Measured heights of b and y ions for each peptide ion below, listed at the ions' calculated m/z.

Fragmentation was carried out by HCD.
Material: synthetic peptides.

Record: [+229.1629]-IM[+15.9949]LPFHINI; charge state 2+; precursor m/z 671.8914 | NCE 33
246.145,4 y2;343.254,3 b1;359.229,3 y3;490.290,4 b2;492.781,100 b6²⁺;496.288,6 y4;549.323,20 b7²⁺;603.374,14 b3;
606.344,22 b8²⁺;700.427,1 b4;740.409,2 y6;847.495,33 b5;984.554,6 b6

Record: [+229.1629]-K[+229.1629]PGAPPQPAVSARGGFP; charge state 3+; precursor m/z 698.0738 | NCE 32
116.071,9 y1;294.218,12 b1²⁺;371.255,5 b3²⁺;406.773,60 b4²⁺;455.300,42 b5²⁺;479.759,11 y10²⁺;503.826,3 b6²⁺;567.855,100 b7²⁺;
587.428,27 b1;592.315,5 y12²⁺;604.320,3 y6;616.382,2 b8²⁺;640.841,72 y13²⁺;651.900,11 b9²⁺;676.359,5 y14²⁺;691.352,12 y7;
701.435,4 b10²⁺;741.502,3 b3;744.951,2 b11²⁺;753.397,3 y16²⁺;780.469,1 b12²⁺;790.421,10 y8;812.539,41 b4;861.458,8 y9;
958.510,70 y10;989.075,3 b16²⁺;1086.569,5 y11;1134.703,8 b7;1183.622,17 y12;1280.675,8 y13;1505.786,2 y16

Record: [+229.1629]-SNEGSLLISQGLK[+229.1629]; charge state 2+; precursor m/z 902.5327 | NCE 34
317.202,28 b1;376.276,100 y1;431.245,22 b2;489.360,19 y2;546.381,60 y3;560.288,44 b3;617.309,15 b4;674.440,22 y4;
704.341,39 b5;761.472,84 y5;817.425,53 b6;874.556,39 y6;930.509,70 b7;987.640,20 y7;1043.593,34 b8;1100.724,7 y8;
1130.625,9 b9;1187.756,5 y9;1244.778,14 y10;1258.684,7 b10;1315.706,7 b11;1373.820,3 y11;1428.790,5 b12;1487.863,3 y12

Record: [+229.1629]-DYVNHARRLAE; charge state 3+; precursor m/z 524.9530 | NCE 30
148.060,45 y1;219.098,10 y2;322.696,7 y5²⁺;345.197,59 b1;358.214,14 y6²⁺;426.744,24 y7²⁺;429.719,21 b5²⁺;465.238,17 b6²⁺;
483.765,10 y8²⁺;488.283,14 y4;508.260,28 b2;533.299,7 y9²⁺;607.329,17 b3;614.831,100 y10²⁺;621.339,7 b8²⁺;721.372,34 b4

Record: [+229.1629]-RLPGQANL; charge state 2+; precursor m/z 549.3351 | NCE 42
132.102,15 y1;246.145,17 y2;327.218,34 b4²⁺;386.271,54 b1;391.248,100 b5²⁺;426.766,43 b6²⁺;483.788,68 b7²⁺;499.355,13 b2;
599.315,15 y6;653.430,24 b4;712.399,8 y7;781.488,41 b5;852.525,14 b6;966.568,9 b7

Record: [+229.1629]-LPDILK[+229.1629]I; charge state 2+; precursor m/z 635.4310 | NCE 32
343.254,100 b1;440.307,1 b2;464.307,5 y6²⁺;489.360,9 y2;555.334,26 b3;569.884,19 b6²⁺;602.444,7 y3;668.418,5 b4;
715.528,24 y4;781.502,4 b5;830.555,2 y5;927.608,87 y6

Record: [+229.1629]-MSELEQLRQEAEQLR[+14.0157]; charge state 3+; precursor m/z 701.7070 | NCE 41
189.135,100 y1;302.219,8 y2;361.211,20 b1;430.277,21 y3;448.243,11 b2;522.283,3 y8²⁺;559.320,7 y4;577.285,52 b3;
578.825,2 y9²⁺;608.831,7 b8²⁺;630.357,22 y5;642.855,12 y10²⁺;672.861,2 b9²⁺;690.369,32 b4;707.376,2 y11²⁺;737.382,9 b10²⁺;
759.400,16 y6;763.918,7 y12²⁺;772.901,8 b11²⁺;819.412,28 b5;828.439,3 y13²⁺;837.422,15 b12²⁺;871.955,5 y14²⁺;887.458,22 y7;
901.451,6 b13²⁺;947.471,11 b6;957.993,2 b14²⁺;1060.555,4 b7